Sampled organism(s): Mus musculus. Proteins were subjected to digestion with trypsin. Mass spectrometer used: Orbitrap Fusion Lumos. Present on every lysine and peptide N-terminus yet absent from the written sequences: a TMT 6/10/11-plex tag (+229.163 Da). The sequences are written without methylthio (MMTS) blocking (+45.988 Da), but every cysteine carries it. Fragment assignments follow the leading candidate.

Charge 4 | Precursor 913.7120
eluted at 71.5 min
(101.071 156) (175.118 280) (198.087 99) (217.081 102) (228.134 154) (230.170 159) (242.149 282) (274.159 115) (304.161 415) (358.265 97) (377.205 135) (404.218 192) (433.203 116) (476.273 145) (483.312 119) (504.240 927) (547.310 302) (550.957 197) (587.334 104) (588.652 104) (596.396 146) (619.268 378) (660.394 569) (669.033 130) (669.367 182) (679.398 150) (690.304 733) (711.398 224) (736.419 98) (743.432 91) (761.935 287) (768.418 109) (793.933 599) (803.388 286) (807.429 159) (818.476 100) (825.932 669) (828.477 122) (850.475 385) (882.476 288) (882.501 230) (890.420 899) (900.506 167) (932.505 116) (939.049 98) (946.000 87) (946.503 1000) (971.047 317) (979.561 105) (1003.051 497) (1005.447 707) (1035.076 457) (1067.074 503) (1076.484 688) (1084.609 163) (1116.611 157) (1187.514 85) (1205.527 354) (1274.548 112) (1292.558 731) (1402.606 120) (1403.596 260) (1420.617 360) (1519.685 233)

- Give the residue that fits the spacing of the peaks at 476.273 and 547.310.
  Peak-to-peak difference 71.037; matches alanine (A), residue mass 71.037.

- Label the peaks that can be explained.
  y(1) +R: 175.12
y(2) +E: 304.16
y(3) +E: 433.20
y(4) +A: 504.24
y(5) +D: 619.27
y(6) +A: 690.30
y(7) +L: 803.39
y(8) +S: 890.42
y(9) +D: 1005.45
y(10) +A: 1076.48
y(11) +E: 1205.53
y(12) +S: 1292.56
y(13) +Q: 1420.62
y(14) +V: 1519.69
b(1) +M(+15.99): 377.21
b(2) +V: 476.27
b(3) +A: 547.31
b(4) +L: 660.39
b(5) +M(+15.99): 807.43
b(8)^2 +QEK: 711.40
b(9)^2 +N: 768.42
b(10)^2 +D: 825.93
b(11)^2 +L: 882.48
b(12)^2 +Q: 946.50
b(13)^2 +L: 1003.05
b(14)^2 +Q: 1067.07
b(15)^2 +V: 1116.61
y(11)-H2O: 1187.51
y(12)-H2O: 1274.55
y(13)-H2O: 1402.61
y(13)-NH3: 1403.60
b(3)-CH4SO: 483.31
b(4)-CH4SO: 596.40
b(5)-CH4SO: 743.43
internal-SE: 217.08
internal-QV: 228.13
internal-LQ: 242.15
internal-KND: 587.33
imm. Q: 101.07
whole tag: 230.17

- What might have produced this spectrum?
  * M(+15.99)VALM(+15.99)QEKNDLQLQVQSEADSLADAEER (secure)

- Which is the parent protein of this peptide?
  Myosin-1 (Myh1, Q5SX40), residues 884 to 911.

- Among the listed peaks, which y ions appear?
  y1, y2, y3, y4, y5, y6, y7, y8, y9, y10, y11, y12, y13 and y14.